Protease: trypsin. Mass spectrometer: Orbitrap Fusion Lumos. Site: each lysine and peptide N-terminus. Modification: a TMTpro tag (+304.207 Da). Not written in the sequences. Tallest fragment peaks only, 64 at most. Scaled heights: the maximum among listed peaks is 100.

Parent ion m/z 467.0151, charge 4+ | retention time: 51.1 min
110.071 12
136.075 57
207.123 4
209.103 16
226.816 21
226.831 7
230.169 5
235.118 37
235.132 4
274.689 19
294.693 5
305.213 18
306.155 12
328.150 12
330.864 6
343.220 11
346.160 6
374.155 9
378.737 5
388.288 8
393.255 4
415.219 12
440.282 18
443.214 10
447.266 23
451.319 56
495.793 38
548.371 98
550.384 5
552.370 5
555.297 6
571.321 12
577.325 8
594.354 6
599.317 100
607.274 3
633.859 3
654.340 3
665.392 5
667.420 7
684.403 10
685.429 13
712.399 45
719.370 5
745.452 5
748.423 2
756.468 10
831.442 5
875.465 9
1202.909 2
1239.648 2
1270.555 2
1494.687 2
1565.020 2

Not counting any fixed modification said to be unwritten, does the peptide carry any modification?
Nope.

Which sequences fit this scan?
YMIYPHAHPK (near certain)

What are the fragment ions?
  110.071 imm. H
  136.075 imm. Y
  207.123 internal-PH-CO
  209.103 internal-HA
  235.118 internal-PH
  274.689 y2++
  305.213 tag ion
  306.155 internal-PHA
  330.864 y6+++
  343.220 y3++
  346.160 internal-HAH
  378.737 y4++
  440.282 a1
  443.214 internal-PHAH
  447.266 y5++
  451.319 y1
  495.793 y6++
  548.371 y2
  571.321 a2
  577.325 y7++
  599.317 b2
  667.420 y3-H2O
  684.403 a3
  685.429 y3
  712.399 b3
  756.468 y4
  875.465 b4

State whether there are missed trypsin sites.
No site was missed.

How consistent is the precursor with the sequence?
Calculated m/z: 467.0151; error: -0.1 ppm.